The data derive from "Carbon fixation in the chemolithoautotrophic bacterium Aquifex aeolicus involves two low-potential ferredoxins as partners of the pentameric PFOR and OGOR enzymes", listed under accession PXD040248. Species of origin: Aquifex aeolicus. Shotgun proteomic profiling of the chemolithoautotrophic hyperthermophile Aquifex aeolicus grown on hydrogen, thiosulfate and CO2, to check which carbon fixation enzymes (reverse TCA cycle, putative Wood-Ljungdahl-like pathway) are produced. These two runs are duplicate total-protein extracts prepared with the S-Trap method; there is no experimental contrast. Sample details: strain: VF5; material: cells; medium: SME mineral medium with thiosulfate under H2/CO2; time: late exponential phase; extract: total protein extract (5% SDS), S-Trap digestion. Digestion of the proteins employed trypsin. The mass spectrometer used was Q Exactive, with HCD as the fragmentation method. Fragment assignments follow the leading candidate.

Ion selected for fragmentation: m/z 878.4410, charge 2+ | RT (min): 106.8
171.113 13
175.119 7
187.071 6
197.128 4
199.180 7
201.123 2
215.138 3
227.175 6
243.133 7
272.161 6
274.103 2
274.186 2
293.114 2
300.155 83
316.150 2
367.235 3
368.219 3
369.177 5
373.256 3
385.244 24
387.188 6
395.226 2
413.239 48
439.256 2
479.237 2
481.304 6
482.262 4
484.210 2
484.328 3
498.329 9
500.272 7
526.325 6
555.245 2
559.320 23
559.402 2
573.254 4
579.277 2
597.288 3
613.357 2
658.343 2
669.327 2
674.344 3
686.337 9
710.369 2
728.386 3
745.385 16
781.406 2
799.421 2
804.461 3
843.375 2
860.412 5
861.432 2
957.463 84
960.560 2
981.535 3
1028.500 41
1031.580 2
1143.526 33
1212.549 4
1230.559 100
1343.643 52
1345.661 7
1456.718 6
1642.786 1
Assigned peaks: b2 171.113; y1 175.119; int GE 187.071; int II-CO 199.180; int IS 201.123; int EI-CO 215.138; int II 227.175; int EI 243.133; a3 272.161; int SDA 274.103; y2 274.186; b3 300.155; int ISD 316.150; y3 373.256; a4 385.244; int ISDA 387.188; b4-H2O 395.226; b4 413.239; y9++ 479.237; a5 498.329; b5 526.325; y5 559.320; b6 613.357; y6 674.344; b7-H2O 710.369; b7 728.386; y7 745.385; b8-H2O 781.406; b8 799.421; y8 860.412; y9 957.463; y10 1028.500; y11 1143.526; y12-H2O 1212.549; y12 1230.559; y13 1343.643; y14 1456.718; y16 1642.786
Top hit: IGEIISDAPDADGEVVR, probability 0.99
Modified residues: none
Molecular formula: C74H122N20O29
Monoisotopic mass: 1754.8687 Da
Share of listed intensity explained: 88%
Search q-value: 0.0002
Organism: Aquifex aeolicus
Neutral mass: 1754.867 Da